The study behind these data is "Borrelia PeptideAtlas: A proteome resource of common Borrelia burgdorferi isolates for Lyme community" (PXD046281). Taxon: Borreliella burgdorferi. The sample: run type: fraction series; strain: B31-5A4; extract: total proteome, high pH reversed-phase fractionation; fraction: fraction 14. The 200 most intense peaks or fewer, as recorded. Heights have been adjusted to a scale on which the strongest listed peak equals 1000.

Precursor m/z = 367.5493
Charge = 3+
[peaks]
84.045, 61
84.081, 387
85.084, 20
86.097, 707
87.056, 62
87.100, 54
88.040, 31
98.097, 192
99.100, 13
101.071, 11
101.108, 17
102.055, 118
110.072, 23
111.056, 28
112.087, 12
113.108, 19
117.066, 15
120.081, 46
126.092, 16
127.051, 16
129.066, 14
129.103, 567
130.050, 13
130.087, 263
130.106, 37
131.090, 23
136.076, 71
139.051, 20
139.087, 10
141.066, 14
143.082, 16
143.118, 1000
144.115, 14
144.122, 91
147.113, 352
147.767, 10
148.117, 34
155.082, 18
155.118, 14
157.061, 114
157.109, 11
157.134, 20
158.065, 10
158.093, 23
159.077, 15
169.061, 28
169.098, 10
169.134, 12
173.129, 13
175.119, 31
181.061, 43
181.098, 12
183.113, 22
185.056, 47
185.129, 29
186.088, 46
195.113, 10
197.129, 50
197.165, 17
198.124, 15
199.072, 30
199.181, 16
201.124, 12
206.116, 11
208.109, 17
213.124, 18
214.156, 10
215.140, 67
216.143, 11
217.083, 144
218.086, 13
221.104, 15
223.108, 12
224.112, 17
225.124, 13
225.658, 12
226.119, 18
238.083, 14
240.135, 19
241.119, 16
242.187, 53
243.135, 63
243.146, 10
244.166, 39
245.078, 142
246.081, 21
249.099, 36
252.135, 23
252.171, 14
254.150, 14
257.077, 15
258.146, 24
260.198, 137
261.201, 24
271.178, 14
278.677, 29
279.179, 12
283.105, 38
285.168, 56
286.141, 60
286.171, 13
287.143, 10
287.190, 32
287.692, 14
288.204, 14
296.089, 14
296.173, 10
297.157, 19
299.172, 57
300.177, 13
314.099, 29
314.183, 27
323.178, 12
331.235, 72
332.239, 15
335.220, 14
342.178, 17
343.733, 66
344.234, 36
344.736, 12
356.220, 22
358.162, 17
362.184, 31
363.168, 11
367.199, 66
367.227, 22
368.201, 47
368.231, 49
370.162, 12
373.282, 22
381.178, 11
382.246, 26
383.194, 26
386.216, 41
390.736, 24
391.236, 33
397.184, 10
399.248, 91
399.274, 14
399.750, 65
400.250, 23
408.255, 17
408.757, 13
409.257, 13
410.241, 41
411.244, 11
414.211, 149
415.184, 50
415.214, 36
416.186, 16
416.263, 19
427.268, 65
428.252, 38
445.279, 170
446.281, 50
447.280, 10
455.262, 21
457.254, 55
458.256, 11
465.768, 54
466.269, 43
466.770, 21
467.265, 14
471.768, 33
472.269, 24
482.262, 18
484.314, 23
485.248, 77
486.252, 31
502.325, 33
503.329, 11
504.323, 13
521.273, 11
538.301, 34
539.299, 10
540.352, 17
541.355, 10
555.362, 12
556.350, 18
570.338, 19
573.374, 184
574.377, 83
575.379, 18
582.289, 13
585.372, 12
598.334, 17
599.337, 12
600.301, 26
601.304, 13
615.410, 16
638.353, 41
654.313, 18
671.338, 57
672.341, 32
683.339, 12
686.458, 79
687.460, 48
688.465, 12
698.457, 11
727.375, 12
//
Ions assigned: 147.113 y1 +K; 260.198 y2 +I; 331.235 y3 +A; 445.279 y4 +N; 573.374 y5 +K; 287.190 y5²⁺; 686.458 y6 +L; 343.733 y6²⁺; 358.162 b3 +(ac)-LN(deam)S; 415.184 b4 +G; 129.103 y1-H2O; 130.087 y1-NH3; 242.187 y2-H2O; 427.268 y4-H2O; 428.252 y4-NH3; 556.350 y5-NH3; 278.677 y5-NH3²⁺; 335.220 y6-NH3²⁺; 638.353 b6-H2O; 243.135 a2; 240.135 SGL-H2O internal; 258.146 SGL internal; 299.172 NAI internal; 314.183 KNA internal; 84.081 imm(K-NH3); 86.097 imm(L/I); 87.056 imm(N); 101.108 imm(K); 85.084 imm(K-NH3) isotope; 87.100 imm(L/I) isotope; 130.106 y1-H2O isotope; 131.090 y1-NH3 isotope; 148.117 y1 isotope; 261.201 y2 isotope; 279.179 y5-NH3²⁺ isotope; 287.692 y5²⁺ isotope; 300.177 NAI internal isotope; 332.239 y3 isotope; 344.234 y6²⁺ isotope; 344.736 y6²⁺ 2nd isotope; 416.186 b4 isotope; 446.281 y4 isotope; 447.280 y4 2nd isotope; 574.377 y5 isotope; 575.379 y5 2nd isotope; 687.460 y6 isotope; 688.465 y6 2nd isotope
Rank 1: (ac)-LN(deam)SGLKNAIK (prob. 99%)
Modified residues: acetylation on the N-terminus and deamidation on N2
Elemental formula: C48H85N13O16
Calculated monoisotopic mass: 1099.6237 Da
Precursor mass error: +2.1 ppm
Bonds covered: 7 of 9
Observed mass: 1099.626 Da
Order not shown by the fragments: L1-S3